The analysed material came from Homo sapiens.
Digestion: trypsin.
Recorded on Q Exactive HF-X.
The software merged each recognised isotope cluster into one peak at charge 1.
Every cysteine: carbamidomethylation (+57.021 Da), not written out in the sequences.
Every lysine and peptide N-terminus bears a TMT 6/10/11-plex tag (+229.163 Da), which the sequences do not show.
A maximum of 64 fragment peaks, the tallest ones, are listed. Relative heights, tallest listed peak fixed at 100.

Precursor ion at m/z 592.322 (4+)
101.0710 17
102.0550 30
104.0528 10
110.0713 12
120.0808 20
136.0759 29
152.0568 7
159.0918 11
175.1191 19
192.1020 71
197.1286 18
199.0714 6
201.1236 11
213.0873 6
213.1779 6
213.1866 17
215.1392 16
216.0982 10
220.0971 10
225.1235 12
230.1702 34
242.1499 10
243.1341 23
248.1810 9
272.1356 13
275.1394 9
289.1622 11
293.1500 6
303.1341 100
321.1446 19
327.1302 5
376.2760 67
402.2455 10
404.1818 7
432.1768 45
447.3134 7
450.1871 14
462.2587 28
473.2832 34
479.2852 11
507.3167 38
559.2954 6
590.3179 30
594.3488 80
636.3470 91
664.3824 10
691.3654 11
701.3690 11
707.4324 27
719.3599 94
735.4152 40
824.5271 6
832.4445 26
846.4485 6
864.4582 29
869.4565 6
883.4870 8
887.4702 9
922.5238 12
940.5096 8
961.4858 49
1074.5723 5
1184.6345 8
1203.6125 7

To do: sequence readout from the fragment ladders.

The precursor at m/z 592.322 with charge 4+ has a neutral mass of 2365.259 Da.

y-ion ladder, read starting at the C-terminus, from H2O plus a proton (19.018):
y1 376.2760: +357.2582 = K(+229.16)
y2 507.3167: +131.0407 = M
y3 594.3488: +87.0321 = S
y4 707.4324: +113.0836 = L/I
y6 922.5238: +215.0914 = a gap consistent with N + T, or Q + S
Delta mass, final y ion to intact peptide (MH+): 1443.74 = an unassigned stretch

b ladder (N-terminus first), start = proton (1.007):
b2 462.2587: +461.2514 = a gap consistent with M + T, after taking off the terminal +229.16
b3 590.3179: +128.0592 = Q
b4 719.3599: +129.0420 = E
b5 832.4445: +113.0846 = L/I
b6 961.4858: +129.0413 = E
b7 1074.5723: +113.0865 = L/I
b8 1203.6125: +129.0402 = E

Given the precursor mass, the b ion at 1203.6125 and the y ion at 922.5238 break bonds that are 241.14 apart: a gap consistent with L/I + Q

These singly charged ions give only part of the sequence: {461.2514}QELELE{241.14}{215.0914}LSMK. Any L could be I.

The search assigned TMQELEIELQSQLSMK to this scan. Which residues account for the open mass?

The gap of 461.2514 is (tmt)-TM, calculated 461.251.
The gap of 241.14 is LQ, calculated 241.143.
The gap of 215.0914 is SQ, calculated 215.091.
Its calculated mass is 2365.264 Da, and the precursor gives 2365.259.

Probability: 0.99
Peak assignments: 719.36 b4; 594.35 y3; 376.28 y1; 961.49 b6; 507.32 y2; 230.17 whole tag; 590.32 b3; 102.06 immonium E; 462.26 b2; 707.43 y4; 832.44 b5; 101.07 immonium Q; 922.52 y6; 691.37 a4; 289.16 y3-NH3^2+; 104.05 immonium M; 1203.61 b8; 1074.57 b7